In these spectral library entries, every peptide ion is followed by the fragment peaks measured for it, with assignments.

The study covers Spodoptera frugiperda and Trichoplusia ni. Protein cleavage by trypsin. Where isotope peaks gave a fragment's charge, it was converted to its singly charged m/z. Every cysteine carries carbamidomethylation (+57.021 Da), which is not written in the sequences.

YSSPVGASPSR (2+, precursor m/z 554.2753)
136.08	21	Imm-Y
139.65	4	?
142.62	5	?
147.11	6	?
169.13	7	internal PV-28
175.12	9	y1
197.10	6	?
197.13	6	internal PV
225.10	21	?
233.09	8	b2-18
251.10	6	b2
335.15	7	?
385.71	33	y8(2+)
420.23	21	y9-18(2+)
429.23	7	y9(2+)
446.24	7	y4
469.31	6	?
545.73	47	?
574.29	51	y6
592.35	6	?
650.27	9	?
673.36	12	y7
770.42	46	y8
813.34	20	?
857.45	9	y9
884.38	62	?
971.41	100	?
981.38	19	?
Confidence: secure, 99%

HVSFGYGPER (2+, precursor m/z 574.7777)
129.10	2	?
136.08	2	Imm-Y
138.07	2	?
147.11	4	?
164.12	4	?
175.12	6	y1
178.23	1	?
192.11	1	?
209.14	37	a2
237.13	25	b2
260.20	5	?
276.14	2	?
306.15	1	b3-18
314.12	1	?
315.12	2	?
324.17	2	b3
384.19	2	y3-17
400.21	2	?
441.21	3	y4-17
458.24	2	y4
678.32	7	y6
825.39	10	y7
894.42	2	y8-18
895.40	1	y8-17
912.42	100	y8
943.44	1	?
945.45	1	?
1011.49	33	y9
1130.54	4	?
Confidence: secure, 99%

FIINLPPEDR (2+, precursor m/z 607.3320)
120.08	17	Imm-F
129.10	5	?
136.08	10	?
157.13	6	?
175.12	17	y1
178.21	9	?
199.18	40	?
215.14	5	?
221.09	8	?
223.11	19	?
225.04	5	?
227.18	23	?
228.13	7	?
229.12	5	?
230.55	5	?
233.17	25	a2
242.15	6	?
251.10	5	?
261.16	18	b2
267.11	7	?
294.58	5	?
295.10	6	?
341.22	5	internal IIN
365.23	5	?
488.29	6	b4
613.29	77	y5
690.35	7	?
691.37	5	?
726.39	8	?
728.45	31	?
728.98	5	?
788.40	5	?
796.91	11	?
840.42	17	y7
865.50	9	?
927.47	6	?
953.51	38	y8
1237.62	100	?
1351.66	29	?
1462.70	31	?
Confidence: secure, 99%

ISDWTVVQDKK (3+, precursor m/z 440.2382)
129.10	4	y1-18
130.07	4	?
136.08	44	?
147.11	2	y1
157.06	1	?
159.09	16	Imm-W
173.13	4	a2
175.07	2	?
187.09	2	?
201.12	3	b2
203.07	2	?
228.13	1	?
244.13	2	?
249.16	100	?
274.12	4	?
275.21	8	y2
277.16	31	?
288.13	2	?
302.11	3	?
343.16	2	internal VQD
354.18	2	?
355.13	1	?
367.20	2	?
372.19	2	internal QDK
389.15	3	internal SDW
390.24	4	y3
472.18	5	?
490.19	3	internal SDWT
500.28	3	y4-18
501.27	4	y4-17
518.29	7	y4
571.25	3	?
585.27	2	b5-18
617.36	21	y5
716.43	16	y6
817.48	26	y7
986.54	4	y8-17
1003.56	9	y8
1118.59	2	y9
1205.62	4	y10
Confidence: secure, 99%

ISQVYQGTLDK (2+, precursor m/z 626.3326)
121.37	4	?
122.47	3	?
136.08	4	Imm-Y
147.11	5	y1
159.84	4	?
169.88	3	?
173.13	6	a2
175.12	9	?
187.14	39	internal TL-28
201.12	9	b2
215.14	10	internal TL
216.10	21	internal SQ
256.13	7	?
262.14	9	y2
311.17	17	b3-18
329.18	10	b3
375.23	5	y3
517.27	9	y9-18(2+)
533.29	35	y5
608.32	6	?
644.33	8	y6-17
661.35	9	y6
723.34	9	?
824.42	100	y7
852.40	6	?
890.46	26	?
897.48	7	?
923.48	69	y8
966.42	19	?
977.49	9	?
978.50	9	?
1034.53	6	y9-17
1037.47	52	?
1051.53	16	y9
1078.55	6	?
1138.57	54	y10
1156.80	5	?
Confidence: secure, 99%